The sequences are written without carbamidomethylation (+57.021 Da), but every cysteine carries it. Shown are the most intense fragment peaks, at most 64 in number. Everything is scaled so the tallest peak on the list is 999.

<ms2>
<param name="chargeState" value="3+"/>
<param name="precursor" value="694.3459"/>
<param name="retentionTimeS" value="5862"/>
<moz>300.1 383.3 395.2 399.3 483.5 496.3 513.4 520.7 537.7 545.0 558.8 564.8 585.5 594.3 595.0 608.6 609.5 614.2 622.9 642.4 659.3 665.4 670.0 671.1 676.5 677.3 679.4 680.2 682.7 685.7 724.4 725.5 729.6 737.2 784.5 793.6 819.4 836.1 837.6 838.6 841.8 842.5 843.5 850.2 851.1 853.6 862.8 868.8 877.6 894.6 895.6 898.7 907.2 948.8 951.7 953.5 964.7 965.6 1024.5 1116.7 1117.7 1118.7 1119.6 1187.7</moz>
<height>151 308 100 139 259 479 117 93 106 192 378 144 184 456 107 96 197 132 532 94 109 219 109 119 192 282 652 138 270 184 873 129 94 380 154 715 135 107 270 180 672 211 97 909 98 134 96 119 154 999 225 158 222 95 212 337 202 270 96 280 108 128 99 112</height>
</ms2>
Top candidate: AEER[Label:13C(6)15N(4)]NDDLYAGIDLINNK[Label:13C(6)15N(2)] - 0.99
Modifications: a heavy SILAC label on R4 and a heavy SILAC label on K18; Calculated monoisotopic mass: 2080.0192 Da; Precursor error: -1.6 ppm; Explained intensity: 57%; Cleavages seen: 8 of 17; Taxon: Staphylococcus aureus; Observed mass: 2080.016 Da
Assignments: 383.3 y3, 483.5 y9²⁺, 496.3 b4 or y4, 558.8 b9²⁺, 585.5 b10-H2O²⁺, 594.3 b10²⁺, 609.5 y5, 622.9 b11²⁺, 724.4 y6, 737.2 b13²⁺, 784.5 b14-H2O²⁺ or y14-H2O²⁺, 793.6 b14²⁺ or y14²⁺, 837.6 y7, 838.6 y7+i, 850.2 b15²⁺, 894.6 y8, 895.6 y8+i, 907.2 b16²⁺, 953.5 b8, 965.6 y9, 1116.7 b9, 1117.7 b9+i, 1187.7 b10

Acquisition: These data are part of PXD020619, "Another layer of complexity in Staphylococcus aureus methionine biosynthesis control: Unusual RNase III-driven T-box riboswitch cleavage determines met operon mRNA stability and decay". The sample was sourced from Staphylococcus aureus subsp. aureus str. Newman. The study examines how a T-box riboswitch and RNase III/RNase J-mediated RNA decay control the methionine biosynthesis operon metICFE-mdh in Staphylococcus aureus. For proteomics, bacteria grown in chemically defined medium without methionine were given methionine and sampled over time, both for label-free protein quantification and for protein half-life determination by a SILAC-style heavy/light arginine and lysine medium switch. Protein cleavage by trypsin. For these spectra the fragmentation method was CID. MS2 resolution: low (0.5 m/z tolerance).